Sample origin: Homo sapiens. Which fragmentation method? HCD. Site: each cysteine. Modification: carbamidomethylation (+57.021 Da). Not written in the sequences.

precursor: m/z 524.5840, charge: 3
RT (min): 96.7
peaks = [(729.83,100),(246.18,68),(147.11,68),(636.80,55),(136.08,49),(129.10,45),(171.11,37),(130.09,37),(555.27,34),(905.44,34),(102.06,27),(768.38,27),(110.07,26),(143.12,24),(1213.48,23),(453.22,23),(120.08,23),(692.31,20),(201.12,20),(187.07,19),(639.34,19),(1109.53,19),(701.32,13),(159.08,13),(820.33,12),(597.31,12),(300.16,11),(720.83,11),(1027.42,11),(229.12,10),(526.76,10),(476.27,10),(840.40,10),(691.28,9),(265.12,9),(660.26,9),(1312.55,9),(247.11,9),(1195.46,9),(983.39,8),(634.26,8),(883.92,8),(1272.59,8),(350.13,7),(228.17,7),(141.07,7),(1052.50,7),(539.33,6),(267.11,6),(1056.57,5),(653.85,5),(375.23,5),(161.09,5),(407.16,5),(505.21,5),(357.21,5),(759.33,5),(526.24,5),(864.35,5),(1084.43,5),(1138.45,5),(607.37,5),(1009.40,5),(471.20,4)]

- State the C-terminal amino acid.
  Lysine, K.

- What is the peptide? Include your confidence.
  LGEYGFHEYTEVK, 0.99

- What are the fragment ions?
  102.06 imm(E); 110.07 imm(H); 120.08 imm(F); 129.10 y1-18; 130.09 y1-17; 136.08 imm(Y); 143.12 a2; 147.11 y1; 159.08 int GE-28; 171.11 b2; 187.07 int GE; 201.12 int EV-28; 228.17 y2-18; 229.12 int EV; 246.18 y2; 247.11 int YT-18; 265.12 int YT; 267.11 int HE; 300.16 b3; 350.13 int GEY; 357.21 y3-18; 375.23 y3; 407.16 int GEYG; 453.22 y7^2; 471.20 int GFHE; 476.27 y4; 526.76 y8^2; 555.27 y9^2; 636.80 y10^2; 639.34 y5; 692.31 y11-18^2; 701.32 y11^2; 720.83 y12-18^2; 729.83 y12^2; 768.38 y6; 905.44 y7; 1052.50 y8; 1109.53 y9; 1272.59 y10

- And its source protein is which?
  Aldehyde dehydrogenase 1A1 (ALDH1A1, P00352), residues 478 to 490.

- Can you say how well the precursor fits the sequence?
  The computed m/z is 524.5841; the error is therefore -0.1 ppm.

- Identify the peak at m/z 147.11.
  Assignment for m/z 147.11: y1, i.e. the last residue (K), charge 1+.